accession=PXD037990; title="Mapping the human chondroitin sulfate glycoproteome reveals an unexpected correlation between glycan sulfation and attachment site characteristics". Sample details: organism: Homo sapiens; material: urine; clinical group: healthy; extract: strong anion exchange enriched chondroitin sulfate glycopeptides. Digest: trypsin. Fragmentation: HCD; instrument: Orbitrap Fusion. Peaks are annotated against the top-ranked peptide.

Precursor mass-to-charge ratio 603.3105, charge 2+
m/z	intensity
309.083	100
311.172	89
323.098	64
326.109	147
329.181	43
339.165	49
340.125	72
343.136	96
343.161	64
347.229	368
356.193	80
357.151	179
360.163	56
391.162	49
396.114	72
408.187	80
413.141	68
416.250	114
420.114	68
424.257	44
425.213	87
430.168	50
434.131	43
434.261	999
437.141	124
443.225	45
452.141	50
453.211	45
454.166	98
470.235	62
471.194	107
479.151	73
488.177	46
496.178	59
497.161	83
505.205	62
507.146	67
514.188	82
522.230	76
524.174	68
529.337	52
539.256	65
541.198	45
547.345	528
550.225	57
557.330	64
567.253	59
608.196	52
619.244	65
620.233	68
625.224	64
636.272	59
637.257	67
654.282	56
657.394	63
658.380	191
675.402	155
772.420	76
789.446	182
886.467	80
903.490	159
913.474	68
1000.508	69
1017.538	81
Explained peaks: 347.229 [y3], 434.261 [y4], 547.345 [y5], 675.402 [y6], 789.446 [y7], 903.490 [y8], 1017.538 [y9], 416.250 [y4-18], 529.337 [y5-18], 657.394 [y6-18], 658.380 [y6-17], 772.420 [y7-17], 886.467 [y8-17], 1000.508 [y9-17], 514.188 [b5-17], 311.172 [int(QLS-18)], 329.181 [int(QLS)], 343.136 [int(NNN)], 356.193 [int(NQL)], 357.151 [int(NNQ)], 430.168 [int(SNNN)], 443.225 [int(NQLS)], 470.235 [int(NNQL)], 471.194 [int(NNNQ)]
Leading candidate: TSNNNQLSLSK
Estimated confidence: 99%
Calculated monoisotopic mass: 1204.6048 Da; Bonds covered: 7 of 10